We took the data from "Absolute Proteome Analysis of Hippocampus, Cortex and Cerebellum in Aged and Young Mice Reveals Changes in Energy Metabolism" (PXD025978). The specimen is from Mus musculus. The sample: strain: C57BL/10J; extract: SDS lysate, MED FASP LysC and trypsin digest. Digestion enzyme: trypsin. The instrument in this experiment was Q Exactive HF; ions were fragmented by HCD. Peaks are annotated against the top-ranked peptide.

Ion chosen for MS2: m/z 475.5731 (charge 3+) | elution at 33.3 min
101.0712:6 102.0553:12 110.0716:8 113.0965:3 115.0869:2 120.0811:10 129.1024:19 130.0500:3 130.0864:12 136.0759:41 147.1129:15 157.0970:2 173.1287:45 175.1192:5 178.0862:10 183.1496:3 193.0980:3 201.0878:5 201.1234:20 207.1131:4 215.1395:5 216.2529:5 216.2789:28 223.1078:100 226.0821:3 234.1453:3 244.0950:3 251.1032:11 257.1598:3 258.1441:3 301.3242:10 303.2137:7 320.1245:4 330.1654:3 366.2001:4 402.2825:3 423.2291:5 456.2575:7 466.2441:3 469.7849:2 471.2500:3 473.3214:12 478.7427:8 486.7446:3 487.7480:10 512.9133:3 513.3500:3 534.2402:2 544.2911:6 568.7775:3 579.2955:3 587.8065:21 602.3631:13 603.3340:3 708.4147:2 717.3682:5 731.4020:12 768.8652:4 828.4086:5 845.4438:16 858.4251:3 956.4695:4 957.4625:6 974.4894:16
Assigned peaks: 147.1129 = y1, 303.2137 = y2, 402.2825 = y3, 473.3214 = y4, 602.3631 = y5, 731.4020 = y6, 845.4438 = y7, 423.2291 = y7^2, 974.4894 = y8, 487.7480 = y8^2, 544.2911 = y9^2, 587.8065 = y10^2, 251.1032 = b2, 129.1024 = y1-18, 130.0864 = y1-17, 956.4695 = y8-18, 957.4625 = y8-17, 478.7427 = y8-18^2, 579.2955 = y10-17^2, 320.1245 = b3-18, 223.1078 = a2, 173.1287 = internal SL-28, 201.0878 = internal EA, 201.1234 = internal SL, 226.0821 = internal EN-18, 244.0950 = internal EN, 330.1654 = internal SLE, 456.2575 = internal EAVR, 102.0553 = imm. E, 136.0759 = imm. Y
First choice: SYSLENEEAVRK
Confidence: high
Alternative assignments: none in contention
Modified residues: none; Formula: C60H97N17O23; Share of listed intensity explained: 73%; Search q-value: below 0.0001; Protein match: Kelch-like protein 11 (Klhl11, Q8CE33); Species: Mus musculus; Order not fixed by the main ion series: S1-Y2